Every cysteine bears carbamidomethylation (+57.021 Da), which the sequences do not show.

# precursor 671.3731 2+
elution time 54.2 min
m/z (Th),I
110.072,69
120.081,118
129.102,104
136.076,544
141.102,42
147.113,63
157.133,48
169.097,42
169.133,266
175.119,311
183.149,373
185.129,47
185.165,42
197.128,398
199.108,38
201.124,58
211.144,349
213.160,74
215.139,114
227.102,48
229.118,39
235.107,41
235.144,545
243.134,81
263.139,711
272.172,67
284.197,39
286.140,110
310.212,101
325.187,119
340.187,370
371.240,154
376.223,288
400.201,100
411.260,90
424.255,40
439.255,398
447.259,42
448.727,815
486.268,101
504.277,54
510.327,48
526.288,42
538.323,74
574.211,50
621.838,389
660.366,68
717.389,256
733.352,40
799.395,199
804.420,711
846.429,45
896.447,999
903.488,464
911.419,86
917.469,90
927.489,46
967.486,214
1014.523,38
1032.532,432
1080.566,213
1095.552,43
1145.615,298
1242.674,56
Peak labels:
  175.119 y1 +R
  504.277 y4 +TLD
  660.366 y6 +GV
  717.389 y7 +G
  804.420 y8 +S
  903.488 y9 +V
  1032.532 y10 +E
  1145.615 y11 +L
  1242.674 y12 +P
  621.838 y12^2+
  197.128 b2 +VP
  310.212 b3 +L
  439.255 b4 +E
  538.323 b5 +V
  486.268 y4-H2O
  1014.523 y10-H2O
  169.133 a2
  411.260 a4
  510.327 a5
  340.187 int(PLE)
  526.288 int(PLEVS)
Peptide: VPLEVSGGVTLDR (high)
Elemental formula: C58H100N16O20
Calculated mass: 1340.7300 Da
Precursor error: +1.2 ppm
Bonds covered: 9 of 12
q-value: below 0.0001
Organism: Myxococcus xanthus
Residues whose order the peaks leave open: G8-V9, T10-D12
Likely also present: YVLAPPTDDVPR (2+), giving b2 263.139, y2 272.172, y3 371.240, b3 376.223, b4 447.259, y7 799.395, y8 896.447, y9 967.486, y10 1080.566

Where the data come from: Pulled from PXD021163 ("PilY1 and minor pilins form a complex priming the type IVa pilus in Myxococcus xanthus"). This sample is of Myxococcus xanthus DK 1622 origin. Conditions of this sample: strain: DK1622 derivative. Proteolytic enzyme: trypsin. The instrument used was Q Exactive.